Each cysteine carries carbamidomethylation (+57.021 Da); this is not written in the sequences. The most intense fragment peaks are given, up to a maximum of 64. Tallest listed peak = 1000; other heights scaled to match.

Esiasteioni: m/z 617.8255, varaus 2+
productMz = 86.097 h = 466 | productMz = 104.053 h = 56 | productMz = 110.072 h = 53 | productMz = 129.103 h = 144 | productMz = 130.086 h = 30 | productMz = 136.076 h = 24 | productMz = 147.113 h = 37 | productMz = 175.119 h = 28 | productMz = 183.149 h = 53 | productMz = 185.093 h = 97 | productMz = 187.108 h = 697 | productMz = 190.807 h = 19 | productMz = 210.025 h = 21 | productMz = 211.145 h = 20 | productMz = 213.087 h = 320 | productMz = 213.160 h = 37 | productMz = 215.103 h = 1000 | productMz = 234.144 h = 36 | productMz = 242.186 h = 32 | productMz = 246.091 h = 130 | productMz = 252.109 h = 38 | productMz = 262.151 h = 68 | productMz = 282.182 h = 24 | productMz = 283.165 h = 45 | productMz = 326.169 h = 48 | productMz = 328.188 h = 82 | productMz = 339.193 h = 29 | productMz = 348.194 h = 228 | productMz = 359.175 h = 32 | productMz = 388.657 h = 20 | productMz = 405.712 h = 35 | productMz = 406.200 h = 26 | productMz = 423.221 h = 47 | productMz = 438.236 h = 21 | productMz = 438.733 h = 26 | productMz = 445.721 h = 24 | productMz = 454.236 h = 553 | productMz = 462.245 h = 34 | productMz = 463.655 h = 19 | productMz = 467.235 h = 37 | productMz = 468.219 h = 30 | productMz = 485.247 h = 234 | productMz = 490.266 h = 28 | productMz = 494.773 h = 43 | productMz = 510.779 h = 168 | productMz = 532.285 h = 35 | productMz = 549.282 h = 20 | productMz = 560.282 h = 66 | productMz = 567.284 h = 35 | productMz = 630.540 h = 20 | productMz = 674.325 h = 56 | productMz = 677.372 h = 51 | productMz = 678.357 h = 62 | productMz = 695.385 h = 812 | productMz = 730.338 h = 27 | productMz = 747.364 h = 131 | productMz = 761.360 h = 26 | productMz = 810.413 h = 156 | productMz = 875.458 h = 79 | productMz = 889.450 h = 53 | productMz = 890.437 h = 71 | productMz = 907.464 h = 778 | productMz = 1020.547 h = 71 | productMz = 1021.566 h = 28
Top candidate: DVLPDPIHNSK (confidence 99%)
Formula: C54H87N15O18; Calculated monoisotopic mass: 1233.6354 Da; Precursor mass error: +0.9 ppm; Matched intensity: 84%; Observed mass: 1233.636 Da; Residues whose order the peaks leave open: D1-V2, P6-I7, H8-N9
Annotated peaks:
147.113  y(1)
234.144  y(2)
485.247  y(4)
695.385  y(6)
810.413  y(7)
405.712  y(7) 2+
907.464  y(8)
454.236  y(8) 2+
1020.547  y(9)
510.779  y(9) 2+
215.103  b(2)
328.188  b(3)
129.103  y(1)-H2O
130.086  y(1)-NH3
467.235  y(4)-H2O
468.219  y(4)-NH3
677.372  y(6)-H2O
678.357  y(6)-NH3
339.193  y(6)-H2O 2+
889.450  y(8)-H2O
890.437  y(8)-NH3
445.721  y(8)-NH3 2+
187.108  a(2)
183.149  internal-LP-CO
185.093  internal-PD-CO
211.145  internal-LP
213.087  internal-PD
213.160  internal-VL
252.109  internal-HN
326.169  internal-LPD
423.221  internal-LPDP
462.245  internal-PIHN
549.282  internal-PIHNS
560.282  internal-PDPIH
674.325  internal-PDPIHN
86.097  Imm-L/I
110.072  Imm-H

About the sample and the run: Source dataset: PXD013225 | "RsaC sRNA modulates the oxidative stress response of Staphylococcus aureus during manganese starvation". Biological source: Staphylococcus aureus. Recorded for this sample: material: cytoplasmic proteins; method: label-free nanoLC-MS/MS. The digest was prepared with trypsin.